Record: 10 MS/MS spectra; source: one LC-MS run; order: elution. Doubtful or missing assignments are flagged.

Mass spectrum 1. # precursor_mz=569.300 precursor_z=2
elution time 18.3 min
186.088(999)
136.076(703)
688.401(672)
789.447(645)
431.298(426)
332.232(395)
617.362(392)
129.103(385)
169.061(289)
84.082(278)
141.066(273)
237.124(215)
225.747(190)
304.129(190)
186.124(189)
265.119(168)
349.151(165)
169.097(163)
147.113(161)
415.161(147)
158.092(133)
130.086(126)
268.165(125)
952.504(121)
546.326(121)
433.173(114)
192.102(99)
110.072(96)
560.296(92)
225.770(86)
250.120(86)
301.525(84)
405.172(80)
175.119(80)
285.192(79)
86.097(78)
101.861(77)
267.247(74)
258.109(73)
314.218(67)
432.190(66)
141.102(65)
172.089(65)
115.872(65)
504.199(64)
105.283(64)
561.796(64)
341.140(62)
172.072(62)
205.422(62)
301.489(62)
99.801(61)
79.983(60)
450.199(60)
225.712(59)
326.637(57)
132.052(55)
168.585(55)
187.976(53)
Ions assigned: 147.113 is y1, 332.232 is y2, 431.298 is y3, 546.326 is y4, 617.362 is y5, 688.401 is y6, 789.447 is y7, 952.504 is y8, 186.088 is b2, 349.151 is b3, 450.199 is b4, 129.103 is y1-H2O, 130.086 is y1-NH3, 314.218 is y2-H2O, 169.061 is b2-NH3, 432.190 is b4-H2O, 433.173 is b4-NH3, 158.092 is a2, 560.296 is parent-H2O²⁺, 237.124 is int. YT-CO, 258.109 is int. AAD, 265.119 is int. YT, 285.192 is int. VK(cam), 84.082 is imm. K-NH3, 136.076 is imm. Y
Call: ANYTAADVK(cam)K, probability 0.90
Molecular formula: C49H80N14O17
Matched intensity: 69%
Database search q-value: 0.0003
Neutral mass: 1136.585 Da

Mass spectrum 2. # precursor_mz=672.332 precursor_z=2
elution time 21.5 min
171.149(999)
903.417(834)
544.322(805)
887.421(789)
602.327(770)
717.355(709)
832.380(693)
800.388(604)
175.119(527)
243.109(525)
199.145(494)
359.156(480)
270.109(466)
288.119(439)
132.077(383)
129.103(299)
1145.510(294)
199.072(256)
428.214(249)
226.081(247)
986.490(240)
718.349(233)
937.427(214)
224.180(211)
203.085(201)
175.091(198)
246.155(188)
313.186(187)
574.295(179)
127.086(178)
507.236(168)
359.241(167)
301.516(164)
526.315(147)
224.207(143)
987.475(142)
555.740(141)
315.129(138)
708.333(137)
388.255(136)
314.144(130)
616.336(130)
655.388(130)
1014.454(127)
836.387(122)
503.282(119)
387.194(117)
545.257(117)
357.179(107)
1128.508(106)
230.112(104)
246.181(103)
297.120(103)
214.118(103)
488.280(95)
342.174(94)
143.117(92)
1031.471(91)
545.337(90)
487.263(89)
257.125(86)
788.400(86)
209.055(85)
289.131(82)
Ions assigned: 175.119 is y1, 246.155 is y2, 359.241 is y3, 488.280 is y4, 602.327 is y5, 717.355 is y6, 832.380 is y7, 903.417 is y8, 1031.471 is y9, 1145.510 is y10, 199.145 is b2, 313.186 is b3, 1014.454 is y9-NH3, 507.236 is y9-H2O²⁺, 1128.508 is y10-NH3, 171.149 is a2, 314.144 is int. NQA, 315.129 is int. QAD, 357.179 is int. NEL, 428.214 is int. NELA
Call: VVNQADN(deam)NELAR, probability 0.95
Molecular formula: C54H90N18O22
Matched intensity: 42%
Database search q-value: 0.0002
Neutral mass: 1342.649 Da

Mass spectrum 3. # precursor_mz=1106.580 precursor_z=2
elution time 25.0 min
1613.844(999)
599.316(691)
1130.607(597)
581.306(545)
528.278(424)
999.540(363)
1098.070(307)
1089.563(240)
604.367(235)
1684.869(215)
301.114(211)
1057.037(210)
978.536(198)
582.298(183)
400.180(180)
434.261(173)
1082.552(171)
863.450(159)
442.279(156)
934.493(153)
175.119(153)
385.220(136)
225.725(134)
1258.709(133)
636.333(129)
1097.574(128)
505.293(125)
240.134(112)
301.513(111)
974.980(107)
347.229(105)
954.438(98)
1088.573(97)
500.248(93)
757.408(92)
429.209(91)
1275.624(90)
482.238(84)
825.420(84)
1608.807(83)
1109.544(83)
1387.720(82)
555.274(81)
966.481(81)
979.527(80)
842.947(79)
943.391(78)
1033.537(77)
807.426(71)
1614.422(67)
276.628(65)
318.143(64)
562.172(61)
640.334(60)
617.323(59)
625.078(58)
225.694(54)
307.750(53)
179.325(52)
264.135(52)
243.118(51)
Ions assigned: 347.229 is y3, 434.261 is y4, 505.293 is y5, 604.367 is y6, 863.450 is y9, 934.493 is y10, 1033.537 is y11, 1130.607 is y12, 1258.709 is y13, 1387.720 is y14, 1613.844 is y16, 807.426 is y16²⁺, 1684.869 is y17, 842.947 is y17²⁺, 999.540 is y20²⁺, 1057.037 is y21²⁺, 400.180 is b4, 528.278 is b5, 599.316 is b6, 825.420 is b8, 954.438 is b9, 1082.552 is b10, 1608.807 is b16, 581.306 is b6-H2O, 582.298 is b6-NH3, 974.980 is b20-H2O²⁺, 1097.574 is parent-H2O²⁺, 1098.070 is parent-NH3²⁺, 301.114 is int. N(deam)GQ, 385.220 is int. GQKA, 429.209 is int. N(deam)GQK
Call: VN(deam)GQKAPEEKPVASGDVASTVK, probability 0.99
Molecular formula: C94H158N26O35
Matched intensity: 72%
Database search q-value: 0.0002
Neutral mass: 2211.145 Da

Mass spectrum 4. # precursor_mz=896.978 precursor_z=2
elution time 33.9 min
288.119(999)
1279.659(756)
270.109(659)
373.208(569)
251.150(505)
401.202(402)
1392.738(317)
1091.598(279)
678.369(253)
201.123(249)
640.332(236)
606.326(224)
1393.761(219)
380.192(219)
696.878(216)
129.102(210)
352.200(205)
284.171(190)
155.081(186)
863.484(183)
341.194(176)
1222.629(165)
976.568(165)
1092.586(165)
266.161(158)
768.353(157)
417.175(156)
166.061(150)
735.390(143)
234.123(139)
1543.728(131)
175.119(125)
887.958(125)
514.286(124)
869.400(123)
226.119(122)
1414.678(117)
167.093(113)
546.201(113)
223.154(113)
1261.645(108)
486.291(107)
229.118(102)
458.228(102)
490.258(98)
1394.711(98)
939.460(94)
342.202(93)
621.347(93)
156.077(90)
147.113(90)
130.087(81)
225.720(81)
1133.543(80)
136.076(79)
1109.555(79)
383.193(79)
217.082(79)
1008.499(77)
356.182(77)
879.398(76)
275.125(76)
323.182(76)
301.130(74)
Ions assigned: 147.113 is y1, 284.171 is y2, 621.347 is y5, 678.369 is y6, 863.484 is y7, 976.568 is y8, 1091.598 is y9, 1222.629 is y10, 1279.659 is y11, 640.332 is y11²⁺, 1392.738 is y12, 696.878 is y12²⁺, 288.119 is b3, 401.202 is b4, 514.286 is b5, 129.102 is y1-H2O, 130.087 is y1-NH3, 266.161 is y2-H2O, 1261.645 is y11-H2O, 155.081 is b2-H2O, 270.109 is b3-H2O, 383.193 is b4-H2O, 373.208 is a4, 486.291 is a5, 201.123 is int. TV, 217.082 is int. TD, 229.118 is int. DI, 342.202 is int. DIL
Call: ATDILGMDIK(cam)GHTVHK, probability 0.35; or ATDILGMDIKGHTVH(cam)K, probability 0.20; or ATDILGMDIKGH(cam)TVHK, probability 0.15
Same sequence; the site is what is uncertain.
Neutral mass: 1791.941 Da

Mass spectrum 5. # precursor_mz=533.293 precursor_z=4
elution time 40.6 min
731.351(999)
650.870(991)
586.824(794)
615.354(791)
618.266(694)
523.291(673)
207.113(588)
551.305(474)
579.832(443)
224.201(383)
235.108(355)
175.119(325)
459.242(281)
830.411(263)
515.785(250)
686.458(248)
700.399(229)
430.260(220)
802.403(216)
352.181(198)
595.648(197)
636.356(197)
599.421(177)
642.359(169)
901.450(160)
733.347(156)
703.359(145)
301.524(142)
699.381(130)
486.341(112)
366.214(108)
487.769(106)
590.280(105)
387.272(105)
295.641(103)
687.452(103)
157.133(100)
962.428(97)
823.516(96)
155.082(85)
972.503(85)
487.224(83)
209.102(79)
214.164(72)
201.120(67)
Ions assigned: none made
Call: none found
Neutral mass: 2129.143 Da

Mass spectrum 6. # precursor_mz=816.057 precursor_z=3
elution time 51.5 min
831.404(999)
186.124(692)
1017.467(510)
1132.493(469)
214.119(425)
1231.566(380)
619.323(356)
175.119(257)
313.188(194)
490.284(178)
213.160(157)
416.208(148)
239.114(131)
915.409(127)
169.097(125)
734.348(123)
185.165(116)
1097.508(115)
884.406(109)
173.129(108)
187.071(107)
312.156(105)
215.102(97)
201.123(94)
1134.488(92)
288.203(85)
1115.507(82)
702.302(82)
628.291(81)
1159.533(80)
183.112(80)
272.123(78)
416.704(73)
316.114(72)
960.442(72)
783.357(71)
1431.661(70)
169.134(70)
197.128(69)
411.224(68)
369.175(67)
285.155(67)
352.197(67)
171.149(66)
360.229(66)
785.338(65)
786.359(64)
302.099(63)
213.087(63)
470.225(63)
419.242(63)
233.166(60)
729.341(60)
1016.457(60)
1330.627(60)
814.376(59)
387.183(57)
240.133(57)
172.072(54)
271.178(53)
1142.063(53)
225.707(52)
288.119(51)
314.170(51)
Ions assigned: 175.119 is y1, 288.203 is y2, 419.242 is y3, 490.284 is y4, 619.323 is y5, 734.348 is y6, 831.404 is y7, 416.208 is y7²⁺, 960.442 is y8, 1017.467 is y9, 1132.493 is y10, 1231.566 is y11, 1330.627 is y12, 1431.661 is y13, 214.119 is b2, 313.188 is b3, 628.291 is b6, 729.341 is b7, 786.359 is b8, 915.409 is b9, 1115.507 is b11, 271.178 is y2-NH3, 814.376 is y7-NH3, 1097.508 is b11-H2O, 186.124 is a2, 173.129 is int. VT-CO, 183.112 is int. VT-H2O, 187.071 is int. GE, 201.123 is int. VT, 213.087 is int. PD, 215.102 is int. VD, 272.123 is int. VDG, 288.119 is int. TGE, 302.099 is int. DGE, 314.170 is int. VVD, 316.114 is int. DEA
Call: NVVDEATGEVTVVDGEPDEAMLR via the M+1 peak, probability 0.99
Molecular formula: C101H165N27O41S
Matched intensity: 75%
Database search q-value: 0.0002
Neutral mass: 2445.149 Da (M+1 peak)

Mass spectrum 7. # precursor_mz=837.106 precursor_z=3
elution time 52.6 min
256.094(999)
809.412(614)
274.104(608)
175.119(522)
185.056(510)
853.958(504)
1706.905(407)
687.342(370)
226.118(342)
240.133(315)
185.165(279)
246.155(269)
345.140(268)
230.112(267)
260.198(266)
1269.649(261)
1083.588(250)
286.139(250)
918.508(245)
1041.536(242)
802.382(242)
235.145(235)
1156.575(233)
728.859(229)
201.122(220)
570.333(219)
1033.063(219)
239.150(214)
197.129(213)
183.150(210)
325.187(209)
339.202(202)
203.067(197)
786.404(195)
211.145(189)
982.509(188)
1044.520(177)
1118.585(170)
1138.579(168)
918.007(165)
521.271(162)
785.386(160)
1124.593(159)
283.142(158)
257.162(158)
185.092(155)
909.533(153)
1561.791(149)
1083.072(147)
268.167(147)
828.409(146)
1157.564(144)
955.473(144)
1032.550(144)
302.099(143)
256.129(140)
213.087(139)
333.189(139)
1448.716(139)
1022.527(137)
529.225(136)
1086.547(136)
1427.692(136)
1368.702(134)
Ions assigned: 260.198 is y2, 570.333 is y4, 1041.536 is y8, 521.271 is y8²⁺, 1156.575 is y9, 1269.649 is y10, 1368.702 is y11, 1706.905 is y14, 853.958 is y14²⁺, 918.007 is y15²⁺, 1032.550 is y17²⁺, 1083.072 is y18²⁺, 1118.585 is y19²⁺, 203.067 is b2, 274.104 is b3, 345.140 is b4, 185.056 is b2-H2O, 256.094 is b3-H2O, 529.225 is b6-H2O, 785.386 is b8-H2O, 230.112 is int. SAA, 339.202 is int. PLQ, 918.508 is y15²⁺ 13C
Call: DSAATTQKPLQVLDAERDFYLK, probability 0.99
Molecular formula: C111H177N29O37
Matched intensity: 43%
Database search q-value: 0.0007
Neutral mass: 2508.296 Da

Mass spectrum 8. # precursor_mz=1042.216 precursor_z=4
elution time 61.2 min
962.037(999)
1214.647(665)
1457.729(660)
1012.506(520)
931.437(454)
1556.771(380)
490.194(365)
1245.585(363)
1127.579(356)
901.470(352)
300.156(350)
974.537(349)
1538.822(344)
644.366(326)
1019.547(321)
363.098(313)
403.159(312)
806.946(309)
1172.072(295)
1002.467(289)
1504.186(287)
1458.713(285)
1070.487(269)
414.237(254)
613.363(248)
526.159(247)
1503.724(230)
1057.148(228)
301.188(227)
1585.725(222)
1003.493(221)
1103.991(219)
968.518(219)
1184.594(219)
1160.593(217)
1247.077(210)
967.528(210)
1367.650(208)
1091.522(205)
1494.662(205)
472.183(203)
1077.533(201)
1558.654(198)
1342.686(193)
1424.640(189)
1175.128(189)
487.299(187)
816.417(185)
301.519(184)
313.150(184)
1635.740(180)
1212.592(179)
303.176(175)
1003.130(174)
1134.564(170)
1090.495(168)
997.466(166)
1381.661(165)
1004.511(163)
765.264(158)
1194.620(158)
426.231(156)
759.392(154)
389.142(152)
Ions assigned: 303.176 is y2, 644.366 is y5, 759.392 is y6, 974.537 is y8, 1160.593 is y9, 1012.506 is y16²⁺, 1172.072 is y19²⁺, 1245.585 is y20²⁺, 1424.640 is y23²⁺, 1057.148 is y26³⁺, 1635.740 is y27²⁺, 1458.713 is y12-H2O, 1003.493 is y16-H2O²⁺, 1134.564 is y18-H2O²⁺, 1494.662 is y25-H2O²⁺, 403.159 is b3-H2O, 490.194 is b4-H2O, 765.264 is b6-H2O, 526.159 is int. YSC(cam)D
Call: EQYSC(cam)DITYGTN(deam)NEFGFDYLRDNMAWSKDELVQR, probability 0.40; or EQYSC(cam)DITYGTNN(deam)EFGFDYLRDNMAWSKDELVQR, probability 0.30; or EQYSC(cam)DITYGTNNEFGFDYLRDNMAWSKDELVQR via the M+1 peak, probability 0.20
Neutral mass: 4164.835 Da

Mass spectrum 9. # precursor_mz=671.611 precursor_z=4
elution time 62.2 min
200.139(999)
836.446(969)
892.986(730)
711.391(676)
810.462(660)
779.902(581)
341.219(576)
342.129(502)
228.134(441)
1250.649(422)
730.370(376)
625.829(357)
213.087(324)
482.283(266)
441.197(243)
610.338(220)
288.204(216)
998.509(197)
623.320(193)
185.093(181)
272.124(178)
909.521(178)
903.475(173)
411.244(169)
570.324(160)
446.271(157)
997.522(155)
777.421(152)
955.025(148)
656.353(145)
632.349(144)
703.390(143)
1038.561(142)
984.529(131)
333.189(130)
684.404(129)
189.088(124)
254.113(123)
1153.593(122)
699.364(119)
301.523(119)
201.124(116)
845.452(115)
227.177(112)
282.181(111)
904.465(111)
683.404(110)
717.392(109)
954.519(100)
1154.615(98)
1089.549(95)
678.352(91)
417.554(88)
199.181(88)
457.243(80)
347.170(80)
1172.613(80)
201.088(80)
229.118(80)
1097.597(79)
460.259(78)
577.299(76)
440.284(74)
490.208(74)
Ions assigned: 411.244 is y3, 482.283 is y4, 610.338 is y5, 711.391 is y6, 810.462 is y7, 909.521 is y8, 1038.561 is y9, 1153.593 is y10, 577.299 is y10²⁺, 1250.649 is y11, 625.829 is y11²⁺, 417.554 is y11³⁺, 699.364 is y12²⁺, 656.353 is y18³⁺, 189.088 is b2, 490.208 is b5, 1172.613 is b12, 272.124 is b3-H2O, 954.519 is b10-H2O, 1154.615 is b12-H2O, 342.129 is int. PDE, 441.197 is int. PDEV
Call: STTAELLKGAAELFPDEVVTQAHVR via the M+1 peak, probability 0.99
Molecular formula: C118H192N32O39
Matched intensity: 35%
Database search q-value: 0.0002
Neutral mass: 2682.415 Da (M+1 peak)

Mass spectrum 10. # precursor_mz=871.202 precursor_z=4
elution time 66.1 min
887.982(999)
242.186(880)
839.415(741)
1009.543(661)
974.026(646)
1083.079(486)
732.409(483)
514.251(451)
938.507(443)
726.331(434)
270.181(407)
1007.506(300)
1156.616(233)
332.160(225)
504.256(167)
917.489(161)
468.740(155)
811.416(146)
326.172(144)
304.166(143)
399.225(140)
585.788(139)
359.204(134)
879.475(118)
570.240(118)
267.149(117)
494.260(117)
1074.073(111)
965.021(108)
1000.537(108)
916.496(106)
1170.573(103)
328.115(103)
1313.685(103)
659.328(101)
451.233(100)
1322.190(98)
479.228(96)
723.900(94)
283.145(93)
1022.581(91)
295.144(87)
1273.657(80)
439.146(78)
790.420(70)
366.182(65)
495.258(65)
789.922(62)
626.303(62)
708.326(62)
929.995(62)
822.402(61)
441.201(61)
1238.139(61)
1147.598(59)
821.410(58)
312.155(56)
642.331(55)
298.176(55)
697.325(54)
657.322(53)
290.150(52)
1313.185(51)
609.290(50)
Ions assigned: 359.204 is y3, 1022.581 is y9, 732.409 is y13²⁺, 789.922 is y14²⁺, 887.982 is y16²⁺, 938.507 is y17²⁺, 974.026 is y18²⁺, 1009.543 is y19²⁺, 1083.079 is y20²⁺, 1156.616 is y21²⁺, 1238.139 is y22²⁺, 1273.657 is y23²⁺, 1322.190 is y24²⁺, 270.181 is b2, 399.225 is b3, 514.251 is b4, 726.331 is b6, 839.415 is b7, 1007.506 is b9, 1170.573 is b10, 642.331 is y6-NH3, 723.900 is y13-NH3²⁺, 879.475 is y16-NH3²⁺, 929.995 is y17-NH3²⁺, 965.021 is y18-H2O²⁺, 1000.537 is y19-H2O²⁺, 1074.073 is y20-H2O²⁺, 1147.598 is y21-H2O²⁺, 1313.185 is y24-H2O²⁺, 1313.685 is y24-NH3²⁺, 708.326 is b6-H2O, 821.410 is b7-H2O, 242.186 is a2, 811.416 is a7, 267.149 is int. FF-CO, 290.150 is int. FAA, 295.144 is int. FF, 298.176 is int. TPV, 312.155 is int. PVD, 326.172 is int. PDL, 328.115 is int. DPD, 332.160 is int. PAY, 366.182 is int. FFA, 441.201 is int. VEDP, 451.233 is int. AELH, 479.228 is int. PAYF, 494.260 is int. PDLPA, 626.303 is int. PAYFF, 657.322 is int. PDLPAY, 790.420 is y14²⁺ 13C
Call: (cam)-LVEDPDLPAYFFAATPVDQLAELHLGSRPSR, probability 0.70
Neutral mass: 3480.779 Da

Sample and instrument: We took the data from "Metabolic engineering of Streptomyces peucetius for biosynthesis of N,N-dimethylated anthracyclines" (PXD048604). The sample analysed here came from Streptomyces peucetius subsp. caesius. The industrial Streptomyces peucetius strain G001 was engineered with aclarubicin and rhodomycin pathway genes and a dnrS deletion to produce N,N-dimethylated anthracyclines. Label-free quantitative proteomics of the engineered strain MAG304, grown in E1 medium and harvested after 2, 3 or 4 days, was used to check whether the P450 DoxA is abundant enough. Digested with trypsin. Instrument: Q Exactive HF; fragmentation: HCD.